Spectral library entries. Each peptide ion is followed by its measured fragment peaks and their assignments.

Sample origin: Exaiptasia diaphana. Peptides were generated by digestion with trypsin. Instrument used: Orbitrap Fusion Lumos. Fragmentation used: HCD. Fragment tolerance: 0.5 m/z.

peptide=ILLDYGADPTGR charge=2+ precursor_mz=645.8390
moz: 120.12 h: 22
moz: 129.08 h: 33
moz: 130.06 h: 14
moz: 136.11 h: 29 annotation: immonium Y
moz: 143.11 h: 21
moz: 147.05 h: 16
moz: 159.03 h: 18
moz: 173.10 h: 15
moz: 175.03 h: 19 annotation: y1
moz: 185.12 h: 17
moz: 187.07 h: 13
moz: 197.07 h: 11
moz: 199.15 h: 85 annotation: a2
moz: 200.14 h: 20
moz: 201.12 h: 15
moz: 213.10 h: 10
moz: 215.11 h: 12
moz: 227.15 h: 78 annotation: b2
moz: 228.13 h: 16
moz: 229.09 h: 16
moz: 230.04 h: 14
moz: 244.10 h: 14
moz: 258.04 h: 15
moz: 284.17 h: 10
moz: 301.06 h: 15
moz: 342.15 h: 17
moz: 343.22 h: 10
moz: 392.07 h: 11
moz: 412.04 h: 13
moz: 414.17 h: 10
moz: 418.91 h: 11 annotation: y8++
moz: 430.21 h: 100 annotation: y4
moz: 431.20 h: 22 annotation: y4 isotope
moz: 455.20 h: 11 annotation: b4
moz: 500.16 h: 10
moz: 516.01 h: 10
moz: 517.15 h: 11
moz: 528.28 h: 10
moz: 532.22 h: 10
moz: 545.26 h: 17 annotation: y5
moz: 573.12 h: 10
moz: 589.20 h: 13 annotation: y11++
moz: 600.27 h: 10 annotation: b5-H2O
moz: 614.27 h: 11
moz: 616.23 h: 17 annotation: y6
moz: 617.26 h: 12
moz: 627.26 h: 11
moz: 628.25 h: 17
moz: 636.49 h: 14
moz: 673.29 h: 64 annotation: y7
moz: 674.25 h: 19 annotation: y7 isotope
moz: 680.31 h: 10
moz: 744.35 h: 10
moz: 749.36 h: 10
moz: 817.29 h: 10
moz: 836.29 h: 63 annotation: y8
moz: 837.29 h: 28 annotation: y8 isotope
moz: 845.32 h: 10
moz: 919.37 h: 14
moz: 951.24 h: 82 annotation: y9
moz: 952.30 h: 41 annotation: y9 isotope
moz: 1064.33 h: 82 annotation: y10
moz: 1065.35 h: 48 annotation: y10 isotope
moz: 1177.39 h: 10 annotation: y11
Match confidence: 99%

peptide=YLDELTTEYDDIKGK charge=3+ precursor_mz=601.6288
moz: 120.11 h: 15
moz: 129.12 h: 21
moz: 130.11 h: 9
moz: 136.09 h: 95 annotation: immonium Y
moz: 143.11 h: 9
moz: 147.06 h: 11 annotation: y1
moz: 159.00 h: 9
moz: 175.07 h: 8
moz: 185.10 h: 12
moz: 199.20 h: 14
moz: 201.14 h: 18
moz: 204.06 h: 10 annotation: y2
moz: 215.14 h: 18
moz: 217.08 h: 8
moz: 227.12 h: 10
moz: 243.10 h: 14
moz: 245.08 h: 19
moz: 249.10 h: 33 annotation: a2
moz: 254.09 h: 9
moz: 265.04 h: 60
moz: 277.12 h: 8 annotation: b2
moz: 293.12 h: 94
moz: 331.15 h: 12
moz: 332.11 h: 10
moz: 358.19 h: 14
moz: 367.16 h: 8
moz: 406.20 h: 28
moz: 445.28 h: 8 annotation: y4
moz: 447.18 h: 11
moz: 456.17 h: 8
moz: 459.21 h: 10
moz: 472.17 h: 9
moz: 487.34 h: 7
moz: 490.35 h: 25
moz: 491.15 h: 10
moz: 495.17 h: 7
moz: 560.29 h: 8 annotation: y5
moz: 566.41 h: 11
moz: 583.24 h: 8
moz: 584.30 h: 81
moz: 585.32 h: 12
moz: 593.24 h: 8
moz: 629.81 h: 14
moz: 641.44 h: 9
moz: 656.25 h: 8
moz: 675.27 h: 11 annotation: y6
moz: 685.33 h: 75
moz: 686.39 h: 8
moz: 734.93 h: 16
moz: 764.46 h: 8
moz: 780.38 h: 8
moz: 798.40 h: 53
moz: 820.41 h: 8
moz: 838.27 h: 19 annotation: y7
moz: 839.32 h: 10 annotation: y7 isotope
moz: 893.37 h: 9
moz: 911.47 h: 100
moz: 959.39 h: 15
moz: 967.34 h: 13 annotation: y8
moz: 1040.47 h: 15
moz: 1068.39 h: 18 annotation: y9
moz: 1069.40 h: 8 annotation: y9 isotope
moz: 1169.44 h: 15 annotation: y10
moz: 1170.44 h: 9 annotation: y10 isotope
Match confidence: 99%

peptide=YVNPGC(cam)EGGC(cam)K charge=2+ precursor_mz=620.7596
moz: 128.99 h: 59 annotation: y1-H2O
moz: 130.04 h: 19
moz: 136.01 h: 84
moz: 147.08 h: 30 annotation: y1
moz: 175.08 h: 17
moz: 187.05 h: 14
moz: 235.14 h: 94 annotation: a2
moz: 236.08 h: 16
moz: 244.04 h: 17
moz: 263.09 h: 38 annotation: b2
moz: 377.08 h: 15 annotation: b3
moz: 421.06 h: 26 annotation: y4
moz: 432.85 h: 43 annotation: y8++
moz: 466.10 h: 15
moz: 472.44 h: 14
moz: 473.07 h: 19
moz: 475.35 h: 15
moz: 476.32 h: 18
moz: 480.26 h: 14
moz: 481.26 h: 16
moz: 484.21 h: 16
moz: 490.05 h: 21
moz: 496.28 h: 17
moz: 498.02 h: 16
moz: 501.16 h: 25
moz: 505.95 h: 17
moz: 508.06 h: 17
moz: 525.96 h: 14
moz: 526.86 h: 15
moz: 532.01 h: 21
moz: 536.06 h: 18
moz: 541.80 h: 18
moz: 550.08 h: 19 annotation: y5
moz: 554.76 h: 14
moz: 555.92 h: 15
moz: 557.32 h: 14
moz: 564.22 h: 15
moz: 566.16 h: 16
moz: 569.80 h: 15
moz: 572.64 h: 19
moz: 575.07 h: 14
moz: 577.32 h: 14
moz: 580.21 h: 15
moz: 588.83 h: 22
moz: 589.85 h: 23
moz: 594.09 h: 14
moz: 599.54 h: 15
moz: 603.17 h: 26
moz: 604.02 h: 33
moz: 611.90 h: 27 annotation: precursor-H2O++
moz: 612.57 h: 17
moz: 613.34 h: 27
moz: 623.10 h: 19
moz: 638.29 h: 15
moz: 710.10 h: 14 annotation: y6
moz: 767.26 h: 23 annotation: y7
moz: 769.08 h: 15
moz: 779.27 h: 15
moz: 864.22 h: 100 annotation: y8
moz: 865.26 h: 47 annotation: y8 isotope
moz: 866.13 h: 35
moz: 891.30 h: 15
moz: 978.30 h: 43 annotation: y9
moz: 979.39 h: 28 annotation: y9 isotope
Match confidence: 99%

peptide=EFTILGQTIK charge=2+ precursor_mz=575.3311
moz: 120.07 h: 37 annotation: immonium F
moz: 129.06 h: 37 annotation: y1-H2O
moz: 130.05 h: 19
moz: 136.03 h: 30
moz: 143.08 h: 21
moz: 147.07 h: 17 annotation: y1
moz: 159.02 h: 14
moz: 167.07 h: 14
moz: 173.09 h: 19
moz: 175.03 h: 18
moz: 183.04 h: 22
moz: 187.10 h: 27
moz: 199.13 h: 14
moz: 201.09 h: 16
moz: 211.10 h: 13
moz: 212.04 h: 16
moz: 215.09 h: 13
moz: 231.10 h: 22
moz: 249.10 h: 47 annotation: a2
moz: 259.02 h: 14 annotation: b2-H2O
moz: 260.11 h: 13
moz: 277.10 h: 18 annotation: b2
moz: 324.22 h: 14
moz: 342.19 h: 18
moz: 360.19 h: 30 annotation: b3-H2O
moz: 361.19 h: 17
moz: 363.23 h: 17
moz: 378.14 h: 13 annotation: b3
moz: 399.15 h: 16
moz: 400.18 h: 14
moz: 417.16 h: 14
moz: 427.26 h: 39
moz: 428.11 h: 17
moz: 429.15 h: 13
moz: 445.22 h: 22
moz: 455.25 h: 19
moz: 472.33 h: 13
moz: 473.18 h: 19 annotation: b4-H2O
moz: 530.24 h: 23
moz: 542.15 h: 20
moz: 546.23 h: 83 annotation: y5
moz: 547.19 h: 29 annotation: y5 isotope
moz: 557.25 h: 18
moz: 559.17 h: 26
moz: 560.19 h: 27
moz: 561.26 h: 15
moz: 566.34 h: 14 annotation: precursor-H2O++
moz: 631.31 h: 23
moz: 641.29 h: 20
moz: 643.34 h: 19 annotation: b6-H2O
moz: 659.30 h: 100 annotation: y6
moz: 660.31 h: 36 annotation: y6 isotope
moz: 702.29 h: 28
moz: 703.28 h: 13
moz: 770.16 h: 27
moz: 771.21 h: 13
moz: 772.36 h: 30 annotation: y7
moz: 773.38 h: 18 annotation: y7 isotope
moz: 853.43 h: 28
moz: 854.39 h: 14
moz: 873.38 h: 46 annotation: y8
moz: 874.36 h: 26 annotation: y8 isotope
moz: 909.19 h: 13
moz: 910.18 h: 13
Match confidence: 99%

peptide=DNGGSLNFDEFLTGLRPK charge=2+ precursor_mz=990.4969
moz: 120.08 h: 44 annotation: immonium F
moz: 129.12 h: 46
moz: 136.03 h: 61
moz: 147.08 h: 33 annotation: y1
moz: 159.02 h: 30
moz: 175.10 h: 33
moz: 185.09 h: 31
moz: 187.10 h: 60
moz: 200.14 h: 25
moz: 201.13 h: 25
moz: 215.12 h: 57
moz: 229.08 h: 33
moz: 230.10 h: 35 annotation: b2
moz: 234.10 h: 25
moz: 243.10 h: 40
moz: 244.14 h: 50 annotation: y2
moz: 248.14 h: 42
moz: 294.13 h: 25
moz: 299.15 h: 28
moz: 304.13 h: 38
moz: 327.12 h: 35
moz: 328.11 h: 29
moz: 342.09 h: 25
moz: 344.12 h: 28 annotation: b4
moz: 347.14 h: 24
moz: 356.24 h: 26
moz: 395.09 h: 26
moz: 396.08 h: 41
moz: 400.20 h: 43 annotation: y3
moz: 413.12 h: 35 annotation: b5-H2O
moz: 414.14 h: 37 annotation: b5-NH3
moz: 480.18 h: 29
moz: 481.14 h: 30
moz: 491.18 h: 36
moz: 494.24 h: 27
moz: 509.18 h: 30
moz: 516.15 h: 25 annotation: a6
moz: 527.14 h: 25 annotation: b6-NH3
moz: 553.23 h: 25 annotation: y5-NH3
moz: 570.29 h: 69 annotation: y5
moz: 571.21 h: 24 annotation: y5 isotope
moz: 595.21 h: 28
moz: 596.25 h: 28
moz: 623.22 h: 24
moz: 671.37 h: 88 annotation: y6
moz: 672.35 h: 34 annotation: y6 isotope
moz: 784.40 h: 66 annotation: y7
moz: 875.38 h: 28
moz: 931.47 h: 64 annotation: y8
moz: 932.39 h: 48 annotation: y8 isotope
moz: 933.27 h: 27
moz: 973.28 h: 25
moz: 981.58 h: 57 annotation: precursor-H2O++
moz: 982.41 h: 27
moz: 1060.56 h: 89 annotation: y9
moz: 1061.48 h: 46 annotation: y9 isotope
moz: 1158.39 h: 42
moz: 1159.40 h: 26
moz: 1175.50 h: 100 annotation: y10
moz: 1176.47 h: 62 annotation: y10 isotope
moz: 1322.53 h: 61 annotation: y11
moz: 1323.53 h: 38 annotation: y11 isotope
moz: 1436.57 h: 58 annotation: y12
moz: 1437.57 h: 35 annotation: y12 isotope
Match confidence: 99%

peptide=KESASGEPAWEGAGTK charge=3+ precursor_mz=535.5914
moz: 129.03 h: 96 annotation: y1-H2O
moz: 130.08 h: 39
moz: 136.09 h: 54
moz: 141.06 h: 30
moz: 143.06 h: 21
moz: 147.09 h: 34 annotation: y1
moz: 159.07 h: 81 annotation: immonium W
moz: 169.06 h: 27
moz: 175.10 h: 24
moz: 187.06 h: 33
moz: 240.13 h: 26 annotation: b2-H2O
moz: 241.06 h: 19
moz: 242.08 h: 21
moz: 244.07 h: 20
moz: 258.08 h: 37 annotation: b2
moz: 260.10 h: 22
moz: 279.09 h: 28
moz: 299.01 h: 21
moz: 366.27 h: 29
moz: 371.99 h: 22
moz: 376.15 h: 18 annotation: y4
moz: 415.00 h: 19
moz: 430.67 h: 20
moz: 432.05 h: 19
moz: 433.19 h: 47 annotation: y5
moz: 434.14 h: 22
moz: 435.23 h: 44
moz: 442.89 h: 40
moz: 458.86 h: 97 annotation: y9++
moz: 473.20 h: 35
moz: 479.32 h: 75
moz: 503.21 h: 26 annotation: b5
moz: 504.19 h: 23
moz: 505.20 h: 20
moz: 512.30 h: 22
moz: 513.29 h: 19
moz: 514.11 h: 19
moz: 518.15 h: 100
moz: 519.23 h: 23
moz: 526.42 h: 42
moz: 527.29 h: 22
moz: 530.15 h: 19
moz: 544.20 h: 20 annotation: y6-H2O
moz: 560.23 h: 24 annotation: b6
moz: 562.23 h: 49 annotation: y6
moz: 563.26 h: 19 annotation: y6 isotope
moz: 572.21 h: 20
moz: 614.27 h: 54
moz: 615.33 h: 25
moz: 671.15 h: 19
moz: 672.05 h: 19
moz: 689.26 h: 98 annotation: b7
moz: 690.25 h: 32 annotation: b7 isotope
moz: 712.27 h: 21
moz: 742.37 h: 19
moz: 748.29 h: 92 annotation: y7
moz: 749.28 h: 41 annotation: y7 isotope
moz: 819.30 h: 41 annotation: y8
moz: 820.31 h: 25 annotation: y8 isotope
moz: 857.28 h: 34 annotation: b9
moz: 858.31 h: 20 annotation: b9 isotope
moz: 860.26 h: 40
moz: 916.32 h: 39 annotation: y9
moz: 917.38 h: 18 annotation: y9 isotope
Match confidence: 99%